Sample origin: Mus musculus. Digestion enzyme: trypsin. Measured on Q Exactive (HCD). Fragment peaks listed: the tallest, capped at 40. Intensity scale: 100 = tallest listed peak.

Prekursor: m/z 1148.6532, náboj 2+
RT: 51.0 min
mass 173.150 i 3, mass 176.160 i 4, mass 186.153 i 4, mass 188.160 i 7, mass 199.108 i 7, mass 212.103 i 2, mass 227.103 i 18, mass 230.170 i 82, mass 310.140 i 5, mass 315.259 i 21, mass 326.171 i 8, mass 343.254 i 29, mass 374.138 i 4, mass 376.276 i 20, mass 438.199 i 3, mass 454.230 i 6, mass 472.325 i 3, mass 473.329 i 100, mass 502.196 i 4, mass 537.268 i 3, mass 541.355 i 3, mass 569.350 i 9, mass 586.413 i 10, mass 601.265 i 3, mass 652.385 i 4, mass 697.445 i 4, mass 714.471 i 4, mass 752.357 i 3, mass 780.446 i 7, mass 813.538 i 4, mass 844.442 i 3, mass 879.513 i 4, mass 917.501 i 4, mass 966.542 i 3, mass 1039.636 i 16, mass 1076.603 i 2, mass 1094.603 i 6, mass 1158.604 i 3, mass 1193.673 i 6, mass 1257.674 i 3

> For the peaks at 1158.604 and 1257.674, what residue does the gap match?
Measured gap 99.070 versus residue mass 99.068: a match to valine (V).

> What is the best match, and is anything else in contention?
(tmt)-LPEM(ox)QVSQVPEVQLPK(tmt)
Confidence in the match: 99%

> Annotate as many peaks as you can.
int(PE-CO): 199.108
int(PE): 227.103
cleaved tag: 230.170
a1: 315.259
int(VPE): 326.171
b1: 343.254
int(PEM(ox)): 374.138
y1: 376.276
int(QVPE): 454.230
y2: 473.329
int(PEM(ox)Q): 502.196
a3: 541.355
b3: 569.350
y3: 586.413
int(PEM(ox)QV): 601.265
b4-CH4SO: 652.385
y4-NH3: 697.445
y4: 714.471
b5-CH4SO: 780.446
y5: 813.538
b5: 844.442
b6-CH4SO: 879.513
b7-CH4SO: 966.542
y7: 1039.636
b8-CH4SO: 1094.603
b8: 1158.604
b9-CH4SO: 1193.673
b9: 1257.674